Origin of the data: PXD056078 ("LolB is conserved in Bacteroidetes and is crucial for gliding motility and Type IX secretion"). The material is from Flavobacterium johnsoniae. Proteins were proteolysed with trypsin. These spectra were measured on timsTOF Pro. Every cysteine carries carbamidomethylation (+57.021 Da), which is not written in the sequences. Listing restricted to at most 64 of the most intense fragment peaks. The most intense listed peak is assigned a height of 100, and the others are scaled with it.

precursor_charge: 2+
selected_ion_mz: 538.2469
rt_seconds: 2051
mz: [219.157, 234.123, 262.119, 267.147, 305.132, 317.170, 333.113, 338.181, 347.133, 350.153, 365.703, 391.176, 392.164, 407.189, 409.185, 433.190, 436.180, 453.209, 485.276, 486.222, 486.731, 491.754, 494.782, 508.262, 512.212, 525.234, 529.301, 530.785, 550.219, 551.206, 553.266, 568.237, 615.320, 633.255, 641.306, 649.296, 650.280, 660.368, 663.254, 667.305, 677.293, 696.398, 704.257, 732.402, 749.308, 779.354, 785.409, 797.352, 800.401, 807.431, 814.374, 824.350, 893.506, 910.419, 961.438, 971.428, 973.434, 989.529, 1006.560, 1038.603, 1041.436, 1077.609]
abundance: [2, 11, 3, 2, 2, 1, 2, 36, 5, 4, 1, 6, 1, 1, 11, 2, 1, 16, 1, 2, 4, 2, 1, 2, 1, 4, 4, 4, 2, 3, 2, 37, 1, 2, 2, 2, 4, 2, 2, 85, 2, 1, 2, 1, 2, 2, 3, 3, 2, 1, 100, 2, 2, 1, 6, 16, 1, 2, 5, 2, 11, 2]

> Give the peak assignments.
338.18 (y2 +YR), 453.21 (y3 +D), 568.24 (y4 +D), 667.31 (y5 +V), 814.37 (y6 +F), 961.44 (y7 +F), 262.12 (b2 +NF), 409.19 (b3 +F), 436.18 (y3-NH3), 551.21 (y4-NH3), 649.30 (y5-H2O), 650.28 (y5-NH3), 797.35 (y6-NH3), 391.18 (b3-H2O), 392.16 (b3-NH3), 234.12 (a2)

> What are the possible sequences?
NFFVDDYR
Confidence: 99%

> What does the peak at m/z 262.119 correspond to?
m/z 262.119: b2, the first 2 residues (NF), charge 1+.

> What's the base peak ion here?
m/z 814.374 is identified as y6, representing the last 6 residues (FVDDYR), charge 1+.